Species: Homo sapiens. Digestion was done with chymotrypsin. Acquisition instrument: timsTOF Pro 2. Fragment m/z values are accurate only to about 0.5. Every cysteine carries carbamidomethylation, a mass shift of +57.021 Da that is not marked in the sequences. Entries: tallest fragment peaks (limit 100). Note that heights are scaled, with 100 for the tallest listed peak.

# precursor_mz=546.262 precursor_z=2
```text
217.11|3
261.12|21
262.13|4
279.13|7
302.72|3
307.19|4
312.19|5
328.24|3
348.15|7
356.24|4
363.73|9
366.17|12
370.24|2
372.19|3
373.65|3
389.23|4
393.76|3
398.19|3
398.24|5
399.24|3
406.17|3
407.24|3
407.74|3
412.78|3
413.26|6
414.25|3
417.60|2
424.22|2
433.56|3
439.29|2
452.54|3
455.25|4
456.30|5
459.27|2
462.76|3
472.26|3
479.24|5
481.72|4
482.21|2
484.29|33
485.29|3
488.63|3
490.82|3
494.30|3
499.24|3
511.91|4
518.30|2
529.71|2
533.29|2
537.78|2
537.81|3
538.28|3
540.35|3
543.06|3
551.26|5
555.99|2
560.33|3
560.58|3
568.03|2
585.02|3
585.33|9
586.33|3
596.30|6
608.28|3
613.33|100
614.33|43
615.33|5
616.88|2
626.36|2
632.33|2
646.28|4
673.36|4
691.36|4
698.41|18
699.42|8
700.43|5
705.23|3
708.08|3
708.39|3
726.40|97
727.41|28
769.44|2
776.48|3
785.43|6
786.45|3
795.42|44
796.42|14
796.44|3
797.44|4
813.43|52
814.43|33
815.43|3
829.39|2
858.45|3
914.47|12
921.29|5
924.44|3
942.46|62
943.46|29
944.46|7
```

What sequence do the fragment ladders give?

The precursor sits at m/z 546.262 with charge 2+, so the neutral mass is 1090.509 Da.

Beginning at water plus a proton (19.018), read the y ions from the C-terminus:
y2 279.13: +260.11 = a gap that may be E + M, or F + L/I, or L/I + M(+15.99), or P + Y (this step gives no order)
y3 366.17: +87.04 = S
y4 479.24: +113.07 = L/I
y5 608.28: +129.04 = E
From the last y ion to the intact peptide (MH+): 483.24 = a stretch of undetermined residues

b ladder, starting at 1.007 for a proton, read from the N-terminus:
b(n) 356.24: +355.23 = a stretch of undetermined residues
b(n) 413.26: +57.02 = G
b(n) 484.29: +71.03 = A
b(n) 613.33: +129.04 = E
b(n) 726.40: +113.07 = L/I
b(n) 813.43: +87.03 = S
b(n) 942.46: +129.03 = E
Spacing between the final b ion and MH+ minus water: 131.05 = M

Reading, N- to C-terminus: [gap 355.23]GAELSEM (unresolved stretches are given as masses). L stands for leucine or isoleucine, which have the same mass.

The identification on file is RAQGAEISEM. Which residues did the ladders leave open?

Gap 355.23 -> RAQ (355.197)
Total: 1090.508 Da calculated, 1090.509 Da from the precursor.

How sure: 99%
Annotated peaks:
261.12 y2-H2O
279.13 y2
328.24 a3
348.15 y3-H2O
356.24 b3
363.73 b7++
366.17 y3
413.26 b4
479.24 y4
484.29 b5
485.29 b5 13C
585.33 a6
596.30 b6-NH3
608.28 y5
613.33 b6
614.33 b6 13C
698.41 a7
708.39 b7-H2O
726.40 b7
727.41 b7 13C
795.42 b8-H2O
813.43 b8
814.43 b8 13C
914.47 a9
924.44 b9-H2O
942.46 b9
943.46 b9 13C